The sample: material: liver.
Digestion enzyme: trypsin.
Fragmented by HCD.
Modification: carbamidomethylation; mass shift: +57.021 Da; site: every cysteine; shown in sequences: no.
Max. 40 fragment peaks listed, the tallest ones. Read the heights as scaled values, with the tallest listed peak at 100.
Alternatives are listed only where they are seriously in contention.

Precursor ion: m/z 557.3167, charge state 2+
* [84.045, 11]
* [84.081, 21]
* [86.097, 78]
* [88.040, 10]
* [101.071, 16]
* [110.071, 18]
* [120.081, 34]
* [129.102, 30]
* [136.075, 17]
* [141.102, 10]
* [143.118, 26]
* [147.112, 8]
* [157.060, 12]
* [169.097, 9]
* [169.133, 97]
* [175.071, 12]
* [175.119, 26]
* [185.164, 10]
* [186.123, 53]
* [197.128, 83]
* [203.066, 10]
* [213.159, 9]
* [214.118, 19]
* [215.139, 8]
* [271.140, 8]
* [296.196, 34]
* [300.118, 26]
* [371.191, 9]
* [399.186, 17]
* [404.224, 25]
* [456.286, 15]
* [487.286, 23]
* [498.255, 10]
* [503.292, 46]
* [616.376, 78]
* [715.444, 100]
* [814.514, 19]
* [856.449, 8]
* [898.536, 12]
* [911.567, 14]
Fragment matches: 86.097 -> immonium L/I, 88.040 -> immonium D, 169.133 -> int. PV-28, 175.071 -> a2, 175.119 -> y1, 185.164 -> int. VI-28, 197.128 -> int. PV, 203.066 -> b2, 213.159 -> int. VI, 296.196 -> int. PVV, 300.118 -> b3, 371.191 -> a4, 399.186 -> b4, 404.224 -> y4, 456.286 -> y9^2+, 498.255 -> b5, 503.292 -> y5, 616.376 -> y6, 715.444 -> y7, 814.514 -> y8, 911.567 -> y9
Possible identities:
  SDPVVIVSAAR (confidence 0.99)
Molecular formula: C48H84N14O16
Mass error: -0.1 ppm
Explained intensity: 68%
Neutral mass: 1112.619 Da